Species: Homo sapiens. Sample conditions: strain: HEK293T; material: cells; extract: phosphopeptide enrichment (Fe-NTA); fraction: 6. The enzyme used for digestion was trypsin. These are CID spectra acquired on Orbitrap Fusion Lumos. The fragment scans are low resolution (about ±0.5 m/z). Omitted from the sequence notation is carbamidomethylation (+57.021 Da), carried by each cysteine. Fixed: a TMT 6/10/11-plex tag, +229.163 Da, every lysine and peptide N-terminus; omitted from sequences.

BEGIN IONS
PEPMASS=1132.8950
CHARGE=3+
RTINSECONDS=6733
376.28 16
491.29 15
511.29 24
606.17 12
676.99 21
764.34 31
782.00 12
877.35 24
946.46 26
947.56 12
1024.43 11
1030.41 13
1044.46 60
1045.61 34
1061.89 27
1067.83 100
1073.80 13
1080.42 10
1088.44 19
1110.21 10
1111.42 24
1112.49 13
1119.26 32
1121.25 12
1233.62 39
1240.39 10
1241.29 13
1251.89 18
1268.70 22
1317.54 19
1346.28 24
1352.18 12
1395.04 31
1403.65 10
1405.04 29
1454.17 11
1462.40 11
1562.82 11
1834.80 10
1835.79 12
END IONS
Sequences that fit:
* VLS[Phospho]PLRS[Phospho]PPLIGSESAYESFLSADDK | 0.95
Chemical formula: C140[13C]8H238N32[15N]2O52P2; Monoisotopic mass: 3395.6709 Da; Measured neutral mass: 3395.663 Da; Order not shown by the fragments: V1-S3, L5-I11, G12-A16, S22-A23
Fragment matches: {"b7-H3PO4": 1044.46, "b7-H3PO4 iso1": 1045.61, "y19-H2O++": 1119.26, "y23++": 1395.04, "y5": 764.34, "b24-H3PO4++": 1405.04, "y8": 1111.42, "b3-H3PO4": 511.29, "y6": 877.35, "y22++": 1346.28, "b21++": 1317.54, "b20-H2O++ or b20-NH3++": 1251.89, "y1": 376.28, "y2": 491.29, "y8 iso1": 1112.49, "b11++": 782.00, "y3": 606.17, "b11": 1562.82, "b24++": 1454.17, "y7": 1024.43, "b25-H3PO4++": 1462.40, "y9": 1240.39, "y15": 1834.80, "y10": 1403.65}